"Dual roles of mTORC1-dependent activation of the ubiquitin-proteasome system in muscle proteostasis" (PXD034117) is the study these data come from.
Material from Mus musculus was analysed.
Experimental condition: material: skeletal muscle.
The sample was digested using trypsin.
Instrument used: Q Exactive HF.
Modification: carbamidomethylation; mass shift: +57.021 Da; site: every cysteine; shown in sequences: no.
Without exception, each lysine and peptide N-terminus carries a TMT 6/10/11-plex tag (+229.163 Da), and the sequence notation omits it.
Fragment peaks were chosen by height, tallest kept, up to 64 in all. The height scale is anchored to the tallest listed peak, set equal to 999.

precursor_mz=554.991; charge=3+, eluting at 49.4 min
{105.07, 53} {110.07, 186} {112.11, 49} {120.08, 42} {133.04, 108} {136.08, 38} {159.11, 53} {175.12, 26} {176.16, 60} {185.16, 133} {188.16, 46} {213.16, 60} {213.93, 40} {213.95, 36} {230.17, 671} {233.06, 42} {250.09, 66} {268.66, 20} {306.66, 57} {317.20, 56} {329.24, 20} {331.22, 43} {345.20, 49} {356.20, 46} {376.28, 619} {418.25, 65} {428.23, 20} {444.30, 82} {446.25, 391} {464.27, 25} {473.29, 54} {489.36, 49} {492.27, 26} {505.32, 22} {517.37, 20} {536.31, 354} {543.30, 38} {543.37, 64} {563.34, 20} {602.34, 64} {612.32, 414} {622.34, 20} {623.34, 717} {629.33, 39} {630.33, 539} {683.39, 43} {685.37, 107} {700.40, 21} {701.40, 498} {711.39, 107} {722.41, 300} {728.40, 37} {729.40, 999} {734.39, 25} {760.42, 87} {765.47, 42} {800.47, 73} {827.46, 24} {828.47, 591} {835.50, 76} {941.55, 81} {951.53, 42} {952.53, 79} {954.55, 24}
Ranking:
1. SEPSVVIVSCK (firm)
Modifications: only the fixed ones | Monoisotopic mass: 1661.9428 Da | Species: Mus musculus | Observed mass: 1661.951 Da | Residues whose order the peaks leave open: none
Peaks accounted for: imm. C(cam) = 133.04; int(VI-CO) = 185.16; int(VI) = 213.16; cleaved tag = 230.17; y2(2+) = 268.66; b1 = 317.20; y1 = 376.28; y5(2+) = 418.25; b2-H2O = 428.23; b2 = 446.25; y2 = 536.31; b3 = 543.30; a4 = 602.34; b4-H2O = 612.32; y3 = 623.34; b4 = 630.33; a5 = 701.40; b5-H2O = 711.39; y4 = 722.41; b5 = 729.40; a6 = 800.47; b6 = 828.47; y5 = 835.50; b7 = 941.55